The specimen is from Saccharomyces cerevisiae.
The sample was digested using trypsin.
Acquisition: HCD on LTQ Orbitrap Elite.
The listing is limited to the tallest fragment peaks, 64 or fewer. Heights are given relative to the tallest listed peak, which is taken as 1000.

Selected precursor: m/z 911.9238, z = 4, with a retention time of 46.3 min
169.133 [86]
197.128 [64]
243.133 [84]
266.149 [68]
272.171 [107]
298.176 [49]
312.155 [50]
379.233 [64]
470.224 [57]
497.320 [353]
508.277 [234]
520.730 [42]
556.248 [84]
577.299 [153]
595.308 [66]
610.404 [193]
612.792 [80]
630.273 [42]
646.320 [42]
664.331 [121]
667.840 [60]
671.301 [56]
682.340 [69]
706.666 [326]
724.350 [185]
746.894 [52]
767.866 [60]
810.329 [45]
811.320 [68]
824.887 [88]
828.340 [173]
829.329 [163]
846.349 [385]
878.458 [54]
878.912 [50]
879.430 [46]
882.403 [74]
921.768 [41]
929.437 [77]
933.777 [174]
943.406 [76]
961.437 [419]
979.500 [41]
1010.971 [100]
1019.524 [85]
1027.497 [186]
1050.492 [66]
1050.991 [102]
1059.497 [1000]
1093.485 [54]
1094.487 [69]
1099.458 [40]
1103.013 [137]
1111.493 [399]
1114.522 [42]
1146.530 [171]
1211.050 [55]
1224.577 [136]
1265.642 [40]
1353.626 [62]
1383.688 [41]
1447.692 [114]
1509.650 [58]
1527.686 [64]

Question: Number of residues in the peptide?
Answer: Length: 34 residues.

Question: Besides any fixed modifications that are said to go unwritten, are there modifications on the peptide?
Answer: Affirmative: oxidation on M28.

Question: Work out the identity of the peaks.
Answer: 169.133 -> int PV-CO, 197.128 -> int PV, 243.133 -> b(2), 266.149 -> int PPA, 272.171 -> y(2), 298.176 -> int PVT, 379.233 -> int PPAL, 470.224 -> int PVTGD, 497.320 -> y(4), 508.277 -> int PPALE, 595.308 -> int PPALES, 610.404 -> y(5), 630.273 -> b(6), 706.666 -> y(19)³⁺, 724.350 -> y(12)²⁺, 767.866 -> y(13)²⁺, 824.887 -> y(14)²⁺, 828.340 -> b(8)-H2O, 829.329 -> b(8)-NH3, 846.349 -> b(8), 882.403 -> y(15)²⁺, 929.437 -> y(17)-CH4SO²⁺, 933.777 -> y(26)³⁺, 943.406 -> b(9), 961.437 -> y(17)²⁺, 1010.971 -> y(18)²⁺, 1027.497 -> y(19)-CH4SO²⁺, 1050.492 -> y(19)-H2O²⁺, 1050.991 -> y(19)-NH3²⁺, 1059.497 -> y(19)²⁺, 1093.485 -> b(11)-H2O, 1094.487 -> b(11)-H2O+i, 1103.013 -> y(20)²⁺, 1111.493 -> b(11), 1146.530 -> y(21)²⁺, 1211.050 -> y(22)²⁺, 1224.577 -> b(12), 1353.626 -> b(13), 1383.688 -> y(12)-CH4SO, 1447.692 -> y(12), 1527.686 -> b(15)

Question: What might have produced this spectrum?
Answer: LEGSENSEPPALESSPVTGDNSPSEDFM(+15.99)DIPKPR [confident]

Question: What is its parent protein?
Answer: Transcription regulatory protein SNF2 (SNF2, P22082), residues 1457 to 1490.